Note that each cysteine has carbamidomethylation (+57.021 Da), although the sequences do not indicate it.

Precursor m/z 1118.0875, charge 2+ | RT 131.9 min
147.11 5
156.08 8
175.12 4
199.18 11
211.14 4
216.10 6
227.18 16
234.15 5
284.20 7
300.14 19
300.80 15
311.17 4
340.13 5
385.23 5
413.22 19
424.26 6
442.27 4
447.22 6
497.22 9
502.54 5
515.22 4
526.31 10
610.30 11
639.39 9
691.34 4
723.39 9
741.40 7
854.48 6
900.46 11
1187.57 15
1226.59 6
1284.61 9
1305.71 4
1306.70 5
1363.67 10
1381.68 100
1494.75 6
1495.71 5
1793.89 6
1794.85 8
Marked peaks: y1 = 156.08; a2 = 199.18; internal-LP = 211.14; internal-SQ = 216.10; b2 = 227.18; internal-PMA = 300.14; internal-PMAL = 413.22; b4-18 = 424.26; b4 = 442.27; y13(2+) = 691.34; b7-18 = 723.39; b7 = 741.40; b8 = 854.48; y8 = 900.46; y11 = 1187.57; y12 = 1284.61; y13-18 = 1363.67; y13 = 1381.68; y14 = 1494.75; y17 = 1793.89
Possible peptides:
1. LLSQPMALPPGTEPTFQGLTH (90%)
PTMs: none
Intensity explained: 68%
Cleavages seen: 8 of 20
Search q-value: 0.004
Protein match: Similar to human chromosome 1 open reading frame 50 (C5h1orf50, D4A7G9)
Residues: 203-223
Organism: Rattus norvegicus
Order taken from the database: S3-Q4, P5-A7, G11-E13, P14-T20

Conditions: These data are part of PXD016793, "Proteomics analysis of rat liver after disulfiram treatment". The sample was obtained from Rattus norvegicus. Conditions of this sample: strain: Sprague-Dawley; material: liver; treatment: none (standard diet alone); dose: 0 mg/kg body weight; medium: standard diet; time: 12 weeks. Protein digestion was performed with trypsin. Spectra from Q Exactive, fragmentation method HCD.